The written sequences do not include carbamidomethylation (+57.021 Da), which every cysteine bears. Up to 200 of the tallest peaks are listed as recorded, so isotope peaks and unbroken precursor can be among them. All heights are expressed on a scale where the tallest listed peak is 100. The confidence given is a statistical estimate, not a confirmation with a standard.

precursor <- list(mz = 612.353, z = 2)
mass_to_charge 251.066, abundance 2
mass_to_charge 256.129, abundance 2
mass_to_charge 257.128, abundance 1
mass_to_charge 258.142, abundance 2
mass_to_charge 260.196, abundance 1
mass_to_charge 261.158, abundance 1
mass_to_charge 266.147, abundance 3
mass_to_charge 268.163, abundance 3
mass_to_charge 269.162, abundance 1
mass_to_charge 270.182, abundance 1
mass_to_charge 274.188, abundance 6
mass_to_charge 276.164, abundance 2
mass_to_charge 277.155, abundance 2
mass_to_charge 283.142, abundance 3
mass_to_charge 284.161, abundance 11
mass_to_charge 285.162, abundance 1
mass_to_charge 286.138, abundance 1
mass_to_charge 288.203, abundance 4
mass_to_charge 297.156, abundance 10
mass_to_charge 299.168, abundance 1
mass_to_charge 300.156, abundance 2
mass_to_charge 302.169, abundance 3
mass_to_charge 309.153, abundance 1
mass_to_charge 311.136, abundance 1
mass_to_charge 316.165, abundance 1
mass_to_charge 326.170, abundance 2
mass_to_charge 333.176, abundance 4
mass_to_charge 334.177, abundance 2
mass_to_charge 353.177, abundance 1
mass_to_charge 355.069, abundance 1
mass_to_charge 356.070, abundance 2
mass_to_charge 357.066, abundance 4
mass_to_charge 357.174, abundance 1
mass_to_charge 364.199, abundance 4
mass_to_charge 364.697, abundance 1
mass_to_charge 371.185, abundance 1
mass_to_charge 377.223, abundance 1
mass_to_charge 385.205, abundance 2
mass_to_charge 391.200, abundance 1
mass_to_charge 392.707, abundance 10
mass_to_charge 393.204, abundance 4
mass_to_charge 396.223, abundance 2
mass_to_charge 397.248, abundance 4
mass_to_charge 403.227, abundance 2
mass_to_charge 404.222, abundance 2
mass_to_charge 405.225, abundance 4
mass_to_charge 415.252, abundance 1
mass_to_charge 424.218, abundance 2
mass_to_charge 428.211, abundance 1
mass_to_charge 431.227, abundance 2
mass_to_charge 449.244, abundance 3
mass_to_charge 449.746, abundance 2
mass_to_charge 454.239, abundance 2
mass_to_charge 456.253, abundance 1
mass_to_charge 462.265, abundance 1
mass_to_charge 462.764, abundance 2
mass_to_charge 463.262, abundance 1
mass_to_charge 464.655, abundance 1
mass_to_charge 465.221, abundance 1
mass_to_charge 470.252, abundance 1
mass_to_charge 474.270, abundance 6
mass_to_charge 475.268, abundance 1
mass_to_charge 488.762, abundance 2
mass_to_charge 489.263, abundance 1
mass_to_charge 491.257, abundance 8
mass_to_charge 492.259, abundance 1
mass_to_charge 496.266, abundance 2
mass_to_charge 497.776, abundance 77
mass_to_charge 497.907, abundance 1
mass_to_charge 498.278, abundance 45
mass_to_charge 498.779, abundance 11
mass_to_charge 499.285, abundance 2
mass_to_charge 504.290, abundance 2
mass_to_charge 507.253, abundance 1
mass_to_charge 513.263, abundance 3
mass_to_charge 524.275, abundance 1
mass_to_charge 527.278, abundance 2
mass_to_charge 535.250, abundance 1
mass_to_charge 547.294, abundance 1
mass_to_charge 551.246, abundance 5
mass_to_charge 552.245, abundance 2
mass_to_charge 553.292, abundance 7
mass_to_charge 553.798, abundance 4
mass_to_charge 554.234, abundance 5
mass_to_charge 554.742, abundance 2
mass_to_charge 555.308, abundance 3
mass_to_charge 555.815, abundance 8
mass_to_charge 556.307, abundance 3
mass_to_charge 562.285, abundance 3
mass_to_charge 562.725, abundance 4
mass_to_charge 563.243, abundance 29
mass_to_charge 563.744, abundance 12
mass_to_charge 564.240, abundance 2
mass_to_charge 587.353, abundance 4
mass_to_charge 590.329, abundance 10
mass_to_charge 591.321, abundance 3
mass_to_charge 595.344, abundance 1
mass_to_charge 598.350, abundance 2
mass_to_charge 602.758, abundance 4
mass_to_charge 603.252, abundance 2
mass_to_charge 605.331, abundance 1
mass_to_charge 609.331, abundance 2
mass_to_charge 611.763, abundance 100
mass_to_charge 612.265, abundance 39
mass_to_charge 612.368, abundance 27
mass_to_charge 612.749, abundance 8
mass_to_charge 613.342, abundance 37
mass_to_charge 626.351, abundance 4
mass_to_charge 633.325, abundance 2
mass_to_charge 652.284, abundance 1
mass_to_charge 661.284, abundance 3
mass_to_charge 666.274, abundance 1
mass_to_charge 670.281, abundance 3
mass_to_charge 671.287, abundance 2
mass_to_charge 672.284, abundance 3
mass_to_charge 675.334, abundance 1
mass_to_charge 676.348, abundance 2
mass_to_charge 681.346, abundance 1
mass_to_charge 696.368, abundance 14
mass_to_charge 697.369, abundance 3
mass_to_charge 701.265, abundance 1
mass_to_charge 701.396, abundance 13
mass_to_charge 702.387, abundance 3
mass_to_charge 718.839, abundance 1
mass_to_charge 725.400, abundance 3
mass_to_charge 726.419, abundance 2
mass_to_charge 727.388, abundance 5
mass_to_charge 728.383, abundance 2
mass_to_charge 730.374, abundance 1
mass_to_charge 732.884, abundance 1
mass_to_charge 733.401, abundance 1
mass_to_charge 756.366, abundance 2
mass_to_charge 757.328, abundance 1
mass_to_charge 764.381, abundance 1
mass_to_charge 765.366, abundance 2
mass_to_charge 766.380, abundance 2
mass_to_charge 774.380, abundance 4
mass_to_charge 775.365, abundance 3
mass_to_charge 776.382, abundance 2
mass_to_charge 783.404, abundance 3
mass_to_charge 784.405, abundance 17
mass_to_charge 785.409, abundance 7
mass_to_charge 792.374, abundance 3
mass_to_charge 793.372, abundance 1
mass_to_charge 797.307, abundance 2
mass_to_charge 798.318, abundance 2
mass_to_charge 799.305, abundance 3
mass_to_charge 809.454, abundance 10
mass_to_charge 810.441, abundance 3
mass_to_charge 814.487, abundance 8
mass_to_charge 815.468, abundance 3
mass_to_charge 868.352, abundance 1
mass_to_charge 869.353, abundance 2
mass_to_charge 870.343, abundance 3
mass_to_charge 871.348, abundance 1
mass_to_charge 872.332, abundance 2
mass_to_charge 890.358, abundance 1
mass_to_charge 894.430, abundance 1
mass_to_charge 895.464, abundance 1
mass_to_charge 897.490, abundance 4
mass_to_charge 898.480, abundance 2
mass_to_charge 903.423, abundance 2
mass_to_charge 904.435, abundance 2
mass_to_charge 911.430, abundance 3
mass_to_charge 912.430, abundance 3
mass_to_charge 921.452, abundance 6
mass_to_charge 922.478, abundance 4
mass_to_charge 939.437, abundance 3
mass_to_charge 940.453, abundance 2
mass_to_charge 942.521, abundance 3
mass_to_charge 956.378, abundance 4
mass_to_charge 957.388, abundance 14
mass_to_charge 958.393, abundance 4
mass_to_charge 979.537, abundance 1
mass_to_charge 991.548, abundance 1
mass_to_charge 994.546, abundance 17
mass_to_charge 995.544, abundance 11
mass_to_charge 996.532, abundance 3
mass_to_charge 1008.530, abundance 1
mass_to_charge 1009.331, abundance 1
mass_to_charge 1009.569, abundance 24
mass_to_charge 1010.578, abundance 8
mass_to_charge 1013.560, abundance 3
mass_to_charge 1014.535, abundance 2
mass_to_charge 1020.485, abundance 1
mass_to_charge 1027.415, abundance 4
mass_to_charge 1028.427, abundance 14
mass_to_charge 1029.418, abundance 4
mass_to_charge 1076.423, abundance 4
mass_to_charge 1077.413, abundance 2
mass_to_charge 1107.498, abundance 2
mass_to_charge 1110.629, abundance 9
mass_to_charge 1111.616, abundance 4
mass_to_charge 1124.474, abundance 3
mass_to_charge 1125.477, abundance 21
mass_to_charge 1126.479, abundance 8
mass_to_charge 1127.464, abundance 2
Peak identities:
y(9)	1009.569
y(6)	696.368
b(3)-18	284.161
y(7)	809.454
y(9)+i	1010.578
y(2)	274.188
y(7)^2	405.225
b(4)-18	397.248
y(5)-18	591.321
b(3)	302.169
y(6)+i	697.369
y(5)	609.331
y(7)-18^2	396.223
b(4)	415.252
y(9)-18	991.548
y(4)	462.265
b(3)-18+i	285.162
Candidate peptides:
- TISLISFSTVR 0.90
Elemental formula: C55H94N14O17 | Intensity explained: 10% | Bond coverage: 7 of 10

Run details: The origin of the sample is Myxococcus xanthus DK 1622. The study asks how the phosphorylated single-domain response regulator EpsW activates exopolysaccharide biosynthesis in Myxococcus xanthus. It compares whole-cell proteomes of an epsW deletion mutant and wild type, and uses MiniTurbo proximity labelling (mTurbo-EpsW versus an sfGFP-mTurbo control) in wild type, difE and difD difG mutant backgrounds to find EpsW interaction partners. Sample details: strain: DK1622 background; material: cells. Enzyme: trypsin. Measured on Orbitrap Exploris 480 (HCD).